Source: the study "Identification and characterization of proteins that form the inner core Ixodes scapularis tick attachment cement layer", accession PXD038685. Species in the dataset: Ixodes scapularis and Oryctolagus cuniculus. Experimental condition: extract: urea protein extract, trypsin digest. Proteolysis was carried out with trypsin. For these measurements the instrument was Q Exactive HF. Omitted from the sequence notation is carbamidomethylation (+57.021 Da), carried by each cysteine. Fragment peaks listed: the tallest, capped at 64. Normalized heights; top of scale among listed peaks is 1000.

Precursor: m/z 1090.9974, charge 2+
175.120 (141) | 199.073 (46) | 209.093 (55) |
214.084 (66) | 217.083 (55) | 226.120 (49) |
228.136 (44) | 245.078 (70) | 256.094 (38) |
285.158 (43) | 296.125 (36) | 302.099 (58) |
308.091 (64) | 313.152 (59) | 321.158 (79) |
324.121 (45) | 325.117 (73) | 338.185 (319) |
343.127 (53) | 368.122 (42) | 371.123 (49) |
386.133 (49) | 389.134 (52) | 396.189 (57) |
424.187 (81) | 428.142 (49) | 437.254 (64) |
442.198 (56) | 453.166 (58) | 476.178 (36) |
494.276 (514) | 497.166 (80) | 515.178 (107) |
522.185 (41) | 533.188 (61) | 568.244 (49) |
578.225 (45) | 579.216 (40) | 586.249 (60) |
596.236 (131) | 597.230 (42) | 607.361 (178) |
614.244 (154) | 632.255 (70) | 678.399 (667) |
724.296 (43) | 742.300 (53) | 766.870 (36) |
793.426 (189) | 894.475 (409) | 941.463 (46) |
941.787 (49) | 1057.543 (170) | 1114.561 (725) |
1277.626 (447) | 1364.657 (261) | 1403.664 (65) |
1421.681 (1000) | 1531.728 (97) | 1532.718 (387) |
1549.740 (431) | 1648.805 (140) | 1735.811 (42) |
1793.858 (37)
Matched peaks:
y1 175.120
internal ES-H2O 199.073
internal ES 217.083
internal VQ 228.136
internal DE 245.078
internal VQG 285.158
b3 302.099
y2-NH3 321.158
y2 338.185
b4-H2O 371.123
b4 389.134
b5-H2O 428.142
y3 437.254
y4 494.276
b6-H2O 515.178
b6 533.188
y5 607.361
b7-H2O 614.244
b7 632.255
y6 678.399
b8-H2O 742.300
y7 793.426
y8 894.475
y9 1057.543
y10 1114.561
y11 1277.626
y12 1364.657
y13-H2O 1403.664
y13 1421.681
y14-H2O 1531.728
y14-NH3 1532.718
y14 1549.740
y15 1648.805
First choice: GDESGSVQGSYGYTDALGVYR, high, 99%
PTMs: none
Molecular formula: C93H137N25O36
Precursor error: +6.6 ppm
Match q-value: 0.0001
Protein match: Structural constituent of cuticle, putative (IscW_ISCW016958, B7PBS2)
Residues: 97-117
Taxon: Ixodes scapularis
Precursor neutral mass: 2179.980 Da
Stretches of unproven order: G1-E3, G5-S6